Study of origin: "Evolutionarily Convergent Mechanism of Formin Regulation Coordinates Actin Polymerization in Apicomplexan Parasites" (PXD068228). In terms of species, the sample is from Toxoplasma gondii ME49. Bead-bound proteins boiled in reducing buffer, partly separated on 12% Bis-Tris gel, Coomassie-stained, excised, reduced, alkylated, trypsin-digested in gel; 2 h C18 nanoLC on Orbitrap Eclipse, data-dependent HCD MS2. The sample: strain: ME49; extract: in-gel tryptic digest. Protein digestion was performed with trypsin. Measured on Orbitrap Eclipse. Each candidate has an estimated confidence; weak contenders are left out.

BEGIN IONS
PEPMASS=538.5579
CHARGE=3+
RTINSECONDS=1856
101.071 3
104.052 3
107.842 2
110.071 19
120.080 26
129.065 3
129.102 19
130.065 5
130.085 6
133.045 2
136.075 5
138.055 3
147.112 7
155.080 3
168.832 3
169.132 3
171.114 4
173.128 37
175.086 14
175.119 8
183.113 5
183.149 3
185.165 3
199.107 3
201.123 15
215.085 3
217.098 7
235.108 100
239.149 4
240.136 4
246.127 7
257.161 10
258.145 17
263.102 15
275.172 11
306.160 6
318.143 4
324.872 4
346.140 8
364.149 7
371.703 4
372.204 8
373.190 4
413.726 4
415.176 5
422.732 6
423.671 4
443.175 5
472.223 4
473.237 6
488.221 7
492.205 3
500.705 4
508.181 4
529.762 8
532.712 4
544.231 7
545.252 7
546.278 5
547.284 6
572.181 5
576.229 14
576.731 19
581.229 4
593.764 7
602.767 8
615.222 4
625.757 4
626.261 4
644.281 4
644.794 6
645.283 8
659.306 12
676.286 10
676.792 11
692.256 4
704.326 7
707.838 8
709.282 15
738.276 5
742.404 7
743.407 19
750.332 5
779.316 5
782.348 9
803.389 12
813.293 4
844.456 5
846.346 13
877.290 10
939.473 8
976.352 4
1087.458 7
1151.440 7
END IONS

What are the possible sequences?
DFTVSSMHGDM(ox)DQK [high]

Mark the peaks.
235.108 a2, 120.080 imm F, 129.102 y1-H2O, 576.731 y10^2 13C, 110.071 imm H, 258.145 y2-NH3, 709.282 y6, 263.102 b2, 576.229 y10^2, 846.346 y7, 676.792 y12^2 13C, 275.172 y2, 676.286 y12^2, 257.161 y2-H2O, 782.348 y7-CH4SO, 346.140 b3-H2O, 645.283 y6-CH4SO, 544.231 y10-CH4SO^2, 147.112 y1, 1151.440 y10, 593.764 y11-CH4SO^2, 364.149 b3, 130.085 y1-NH3, 473.237 y4-CH4SO, 532.712 y9^2, 626.261 y11^2 13C, 423.671 y7^2, 644.281 y12-CH4SO^2, 625.757 y11^2, 692.256 y6-NH3, 104.052 imm M, 101.071 imm Q